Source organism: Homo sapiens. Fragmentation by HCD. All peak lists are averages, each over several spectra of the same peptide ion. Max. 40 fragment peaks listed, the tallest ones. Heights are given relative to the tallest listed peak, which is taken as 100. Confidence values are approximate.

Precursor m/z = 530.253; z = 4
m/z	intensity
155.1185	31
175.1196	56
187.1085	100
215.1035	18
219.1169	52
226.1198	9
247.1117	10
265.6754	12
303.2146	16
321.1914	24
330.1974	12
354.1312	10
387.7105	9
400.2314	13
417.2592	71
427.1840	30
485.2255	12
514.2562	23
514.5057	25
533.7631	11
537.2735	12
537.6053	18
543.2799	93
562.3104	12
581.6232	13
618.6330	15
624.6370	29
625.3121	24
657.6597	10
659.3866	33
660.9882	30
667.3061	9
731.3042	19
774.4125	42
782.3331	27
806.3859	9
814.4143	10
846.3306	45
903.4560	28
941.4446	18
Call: M[Oxidation]VEDYRNKYEDEINKR
Confidence in the match: 0.99
Close rivals: -
Modifications: oxidation on M1
Molecular formula: C89H140N26O32S
Protein: Keratin, type II cytoskeletal 1 (KRT1, P04264)
Position in protein: 262-277
Taxon: Homo sapiens
Stretches of unproven order: Y5-K8
Fragment matches: 175.1196: y1 | 219.1169: a2 | 247.1117: b2 | 265.6754: y4++ | 303.2146: y2 | 321.1914: y5-H2O++ | 330.1974: y5++ | 387.7105: y6++ | 400.2314: y3-NH3 | 417.2592: y3 | 427.1840: b4-CH4SO | 514.2562: p-CH4SO++++ | 514.5057: p-CH4SO++++ isotope | 533.7631: y8++ | 543.2799: y12+++ | 562.3104: YRNK internal | 581.6232: y13+++ | 624.6370: y14+++ | 657.6597: y15+++ | 659.3866: y5 | 774.4125: y6 | 814.4143: y12++ | 903.4560: y7